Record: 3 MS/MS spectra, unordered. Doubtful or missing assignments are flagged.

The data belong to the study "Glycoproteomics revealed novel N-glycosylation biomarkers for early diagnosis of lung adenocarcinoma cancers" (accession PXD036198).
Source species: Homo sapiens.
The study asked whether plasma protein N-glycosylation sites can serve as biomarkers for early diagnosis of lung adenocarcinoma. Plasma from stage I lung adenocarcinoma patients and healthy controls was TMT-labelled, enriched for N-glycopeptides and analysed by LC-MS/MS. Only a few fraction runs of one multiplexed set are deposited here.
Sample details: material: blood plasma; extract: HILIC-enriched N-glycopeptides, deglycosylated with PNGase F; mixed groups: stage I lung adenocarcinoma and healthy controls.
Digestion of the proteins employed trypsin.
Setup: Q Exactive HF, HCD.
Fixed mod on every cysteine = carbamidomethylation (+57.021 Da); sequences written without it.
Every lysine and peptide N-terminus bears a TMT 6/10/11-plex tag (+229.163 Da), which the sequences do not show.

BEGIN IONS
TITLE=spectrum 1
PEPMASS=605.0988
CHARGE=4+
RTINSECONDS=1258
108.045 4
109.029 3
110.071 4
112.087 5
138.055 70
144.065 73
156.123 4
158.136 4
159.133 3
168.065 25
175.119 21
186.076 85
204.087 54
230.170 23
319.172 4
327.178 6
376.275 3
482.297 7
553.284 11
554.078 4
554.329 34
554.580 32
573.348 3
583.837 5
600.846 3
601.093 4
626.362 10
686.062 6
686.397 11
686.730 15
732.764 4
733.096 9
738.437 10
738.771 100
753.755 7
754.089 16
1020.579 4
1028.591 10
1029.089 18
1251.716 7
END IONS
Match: unidentified

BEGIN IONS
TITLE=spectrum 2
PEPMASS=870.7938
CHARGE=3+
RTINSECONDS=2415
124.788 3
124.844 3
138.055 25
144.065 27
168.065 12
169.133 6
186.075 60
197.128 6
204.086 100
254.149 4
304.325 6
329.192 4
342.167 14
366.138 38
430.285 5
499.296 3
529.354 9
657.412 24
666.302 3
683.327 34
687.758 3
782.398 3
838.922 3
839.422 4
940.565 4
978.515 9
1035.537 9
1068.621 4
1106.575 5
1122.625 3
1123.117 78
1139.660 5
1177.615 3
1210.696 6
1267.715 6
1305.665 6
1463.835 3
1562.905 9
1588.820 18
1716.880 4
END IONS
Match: TVVQPSVGAAAGPVVPPCPGR and O-linked sugar of composition HexNAc1Hex1 (+365.132 Da), position not fixed by the fragments
Match probability: 90%
Fragment matches: 138.055 is HexNAc fragment oxonium, 144.065 is HexNAc fragment oxonium, 168.065 is HexNAc-2H2O oxonium, 169.133 is int PV-CO, 186.075 is HexNAc-H2O oxonium, 197.128 is int PV, 204.086 is HexNAc oxonium, 254.149 is int GPV, 329.192 is y3, 342.167 is y6^2, 366.138 is HexHexNAc oxonium, 430.285 is b2, 529.354 is b3, 657.412 is b4, 666.302 is y6-NH3, 683.327 is y6, 782.398 is y7, 940.565 is b7, 978.515 is y9, 1035.537 is y10, 1068.621 is b9, 1106.575 is y11, 1122.625 is b10-NH3, 1123.117 is Y0^2, 1139.660 is b10, 1177.615 is y12, 1210.696 is b11, 1267.715 is b12, 1305.665 is y14, 1463.835 is b14, 1562.905 is b15, 1588.820 is y17, 1716.880 is y18

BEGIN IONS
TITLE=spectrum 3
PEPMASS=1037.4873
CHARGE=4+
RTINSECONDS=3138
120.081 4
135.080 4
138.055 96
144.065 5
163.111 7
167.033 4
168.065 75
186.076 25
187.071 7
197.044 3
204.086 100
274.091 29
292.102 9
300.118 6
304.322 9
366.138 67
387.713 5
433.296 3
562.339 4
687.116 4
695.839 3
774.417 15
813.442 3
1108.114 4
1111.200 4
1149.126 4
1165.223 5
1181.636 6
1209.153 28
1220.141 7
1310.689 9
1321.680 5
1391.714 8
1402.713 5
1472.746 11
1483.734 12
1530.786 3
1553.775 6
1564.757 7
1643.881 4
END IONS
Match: YLGNATAIFFLPDEGK plus an N-glycan near 1931 Da; its composition is open, taking the precursor as the M+2 isotope peak
Match probability: 90%
Fragment matches: 120.081 is F immonium, 138.055 is HexNAc fragment oxonium, 144.065 is HexNAc fragment oxonium, 168.065 is HexNAc-2H2O oxonium, 186.076 is HexNAc-H2O oxonium, 187.071 is int EG, 204.086 is HexNAc oxonium, 366.138 is HexHexNAc oxonium, 387.713 is y5^2, 433.296 is y2, 562.339 is y3, 774.417 is y5, 1181.636 is y8, 1209.153 is Y1^2, 1310.689 is b10-NH3, 1391.714 is Y3^2, 1472.746 is Y4^2, 1553.775 is Y5^2